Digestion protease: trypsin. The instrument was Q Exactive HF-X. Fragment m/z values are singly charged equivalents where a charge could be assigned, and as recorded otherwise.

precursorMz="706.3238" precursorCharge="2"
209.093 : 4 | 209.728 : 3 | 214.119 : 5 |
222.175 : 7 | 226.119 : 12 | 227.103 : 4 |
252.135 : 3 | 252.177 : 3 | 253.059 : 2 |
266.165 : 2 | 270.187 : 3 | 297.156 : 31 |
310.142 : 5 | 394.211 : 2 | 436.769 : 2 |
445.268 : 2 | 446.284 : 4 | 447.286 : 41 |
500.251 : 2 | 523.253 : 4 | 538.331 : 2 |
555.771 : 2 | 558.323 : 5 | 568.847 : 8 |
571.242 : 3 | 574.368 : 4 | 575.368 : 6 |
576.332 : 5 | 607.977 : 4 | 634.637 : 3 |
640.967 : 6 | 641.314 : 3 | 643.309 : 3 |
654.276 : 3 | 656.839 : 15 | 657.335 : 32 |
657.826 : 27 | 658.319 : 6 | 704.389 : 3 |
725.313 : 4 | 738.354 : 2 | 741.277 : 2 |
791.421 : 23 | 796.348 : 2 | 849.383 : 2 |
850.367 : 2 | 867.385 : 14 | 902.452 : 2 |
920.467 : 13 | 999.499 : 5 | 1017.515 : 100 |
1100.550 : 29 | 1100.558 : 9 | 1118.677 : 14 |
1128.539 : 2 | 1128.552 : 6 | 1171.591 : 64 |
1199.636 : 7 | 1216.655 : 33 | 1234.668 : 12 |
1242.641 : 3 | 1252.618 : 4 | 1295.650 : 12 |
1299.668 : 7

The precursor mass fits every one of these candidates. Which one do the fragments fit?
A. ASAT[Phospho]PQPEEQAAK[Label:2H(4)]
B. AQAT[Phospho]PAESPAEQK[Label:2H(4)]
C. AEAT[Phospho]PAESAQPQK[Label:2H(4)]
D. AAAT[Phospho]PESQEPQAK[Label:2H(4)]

(D)
Matches among the b and y ions: 1 for A, 2 for B, 1 for C and 8 for D.

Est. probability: 99%
Fragment ions: 209.093 = internal-PE-H2O | 214.119 = b3 | 222.175 = y2 | 226.119 = internal-PQ | 227.103 = internal-PE | 253.059 = internal-AT[Phospho] | 297.156 = b4-H3PO4 | 394.211 = b5-H3PO4 | 447.286 = y4 | 500.251 = y9-H2O²⁺ | 523.253 = b6-H3PO4 | 558.323 = y5-H2O | 571.242 = internal-PESQE | 576.332 = y5 | 657.335 = p-H3PO4²⁺ | 657.826 = p-H3PO4²⁺ iso1 | 658.319 = p-H3PO4²⁺ iso2 | 704.389 = y6 | 791.421 = y7 | 867.385 = b9-H3PO4 | 902.452 = y8-H2O | 920.467 = y8 | 999.499 = y9-H2O | 1017.515 = y9 | 1100.550 = y10-H3PO4 | 1171.591 = y11-H3PO4